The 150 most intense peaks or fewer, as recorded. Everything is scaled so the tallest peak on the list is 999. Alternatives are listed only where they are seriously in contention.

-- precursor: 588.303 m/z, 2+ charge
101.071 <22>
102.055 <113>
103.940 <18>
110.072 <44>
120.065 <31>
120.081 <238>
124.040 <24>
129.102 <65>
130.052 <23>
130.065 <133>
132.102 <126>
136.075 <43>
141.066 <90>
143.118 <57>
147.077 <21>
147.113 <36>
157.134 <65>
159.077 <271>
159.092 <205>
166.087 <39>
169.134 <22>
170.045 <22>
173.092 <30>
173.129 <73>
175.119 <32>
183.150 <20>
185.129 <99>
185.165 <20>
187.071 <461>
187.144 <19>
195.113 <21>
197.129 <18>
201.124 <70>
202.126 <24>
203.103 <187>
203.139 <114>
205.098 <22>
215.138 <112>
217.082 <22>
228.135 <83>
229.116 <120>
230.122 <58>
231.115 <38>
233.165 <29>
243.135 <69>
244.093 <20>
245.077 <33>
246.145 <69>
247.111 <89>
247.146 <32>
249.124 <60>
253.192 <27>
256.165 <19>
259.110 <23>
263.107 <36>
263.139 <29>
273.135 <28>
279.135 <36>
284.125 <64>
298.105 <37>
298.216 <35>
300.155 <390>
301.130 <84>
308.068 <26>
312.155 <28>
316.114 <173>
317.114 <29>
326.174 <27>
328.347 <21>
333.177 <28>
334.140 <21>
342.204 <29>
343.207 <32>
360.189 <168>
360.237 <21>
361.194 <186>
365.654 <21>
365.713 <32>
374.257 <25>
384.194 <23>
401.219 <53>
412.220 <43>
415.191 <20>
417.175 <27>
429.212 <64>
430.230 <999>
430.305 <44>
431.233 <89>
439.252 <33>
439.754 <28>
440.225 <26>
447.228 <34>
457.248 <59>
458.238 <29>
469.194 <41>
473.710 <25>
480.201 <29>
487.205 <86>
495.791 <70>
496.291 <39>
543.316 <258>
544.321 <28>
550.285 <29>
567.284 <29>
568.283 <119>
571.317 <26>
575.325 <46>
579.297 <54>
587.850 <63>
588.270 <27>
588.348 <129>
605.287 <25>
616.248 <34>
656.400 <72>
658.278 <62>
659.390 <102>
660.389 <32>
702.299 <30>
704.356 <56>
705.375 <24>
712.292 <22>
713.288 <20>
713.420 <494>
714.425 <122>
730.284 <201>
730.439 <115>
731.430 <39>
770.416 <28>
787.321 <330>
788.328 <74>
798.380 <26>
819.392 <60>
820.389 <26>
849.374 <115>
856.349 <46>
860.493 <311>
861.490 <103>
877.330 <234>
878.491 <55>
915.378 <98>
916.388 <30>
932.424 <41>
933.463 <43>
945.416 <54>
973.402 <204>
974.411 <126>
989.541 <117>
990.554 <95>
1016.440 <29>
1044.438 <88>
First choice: GEEFGLLPGEK 0.99
Monoisotopic mass: 1174.5870 Da
Matched intensity: 35%
Bond coverage: 8 of 10
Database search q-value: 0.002
Marked peaks: 147.11 (y1 +K), 333.18 (y3 +GE), 430.23 (y4 +P), 543.32 (y5 +L), 656.40 (y6 +L), 713.42 (y7 +G), 860.49 (y8 +F), 989.54 (y9 +E), 187.07 (b2 +GE), 316.11 (b3 +E), 129.10 (y1-18), 412.22 (y4-18), 298.11 (b3-18), 159.08 (a2), 579.30 (prec-18(2+)), 284.13 (internal PGE), 334.14 (internal EFG), 102.06 (imm E), 120.08 (imm F), 431.23 (y4 13C), 544.32 (y5 13C), 714.43 (y7 13C), 861.49 (y8 13C)

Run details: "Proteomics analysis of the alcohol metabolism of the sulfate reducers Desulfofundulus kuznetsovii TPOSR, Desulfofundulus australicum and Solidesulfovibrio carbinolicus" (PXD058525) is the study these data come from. Sample conditions: organism: Desulfofundulus kuznetsovii; strain: TPOSR; material: cells; genotype: wild type; treatment: electron donor: butanol; dose: 5 mM; medium: sulfate basal medium with cobalt and vitamin B12; time: mid-exponential phase; setting: 55 °C. The protease here was trypsin. Run on Orbitrap Exploris 480, fragmented with HCD.